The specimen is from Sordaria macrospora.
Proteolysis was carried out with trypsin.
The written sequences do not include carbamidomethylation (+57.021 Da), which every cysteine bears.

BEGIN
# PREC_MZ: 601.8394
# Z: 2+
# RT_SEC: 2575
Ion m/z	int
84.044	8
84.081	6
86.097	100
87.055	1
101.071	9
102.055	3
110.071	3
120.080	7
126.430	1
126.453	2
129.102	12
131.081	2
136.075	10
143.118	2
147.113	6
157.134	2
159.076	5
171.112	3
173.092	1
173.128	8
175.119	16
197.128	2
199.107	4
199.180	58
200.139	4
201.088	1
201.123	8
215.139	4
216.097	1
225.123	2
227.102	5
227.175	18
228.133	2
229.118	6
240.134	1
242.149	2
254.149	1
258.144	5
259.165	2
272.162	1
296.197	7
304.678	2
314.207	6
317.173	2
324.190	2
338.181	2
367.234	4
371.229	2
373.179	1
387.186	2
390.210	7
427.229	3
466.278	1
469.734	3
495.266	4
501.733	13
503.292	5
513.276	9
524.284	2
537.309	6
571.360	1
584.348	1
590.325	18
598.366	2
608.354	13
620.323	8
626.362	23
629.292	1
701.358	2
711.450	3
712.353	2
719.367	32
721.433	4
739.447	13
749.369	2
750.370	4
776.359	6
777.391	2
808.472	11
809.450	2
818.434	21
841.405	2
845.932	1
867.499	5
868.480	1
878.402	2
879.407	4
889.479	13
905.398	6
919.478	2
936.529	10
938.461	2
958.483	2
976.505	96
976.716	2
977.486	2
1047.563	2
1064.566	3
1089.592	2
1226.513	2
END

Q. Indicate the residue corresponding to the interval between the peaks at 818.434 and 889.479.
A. With a residue mass of 71.037, alanine (A) matches the gap of 71.045.

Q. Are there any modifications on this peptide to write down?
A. Negative.

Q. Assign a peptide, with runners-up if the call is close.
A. LISAVESISQR, probability 99%

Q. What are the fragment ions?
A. y1 = 175.119, y3 = 390.210, y4 = 503.292, y5 = 590.325, y6 = 719.367, y7 = 818.434, y8 = 889.479, y9 = 976.505, y10 = 1089.592, b2 = 227.175, b3 = 314.207, y3-NH3 = 373.179, y6-H2O = 701.358, y9-H2O = 958.483, b3-H2O = 296.197, b4-H2O = 367.234, a2 = 199.180, SA-CO internal = 131.081, AV-CO internal = 143.118, SA internal = 159.076, AV internal = 171.112, IS-CO internal = 173.128, IS internal = 201.123, SQ internal = 216.097, VE internal = 229.118, SAV-H2O internal = 240.134, ISA-H2O internal = 254.149, SAV internal = 258.144, ISA internal = 272.162, ISAV internal = 371.229, SAVE internal = 387.186, immonium E-H2O = 84.044, immonium L/I = 86.097, immonium Q = 101.071, immonium E = 102.055
Probably mixed in: RSPATLLQQSLAAYKR (3+, m/z 601.68): y3 = 466.278, b5 = 513.276, y5 = 608.354, b6 = 626.362, y6 = 721.433, b7 = 739.447, y7 = 808.472, b8 = 867.499, y8 = 936.529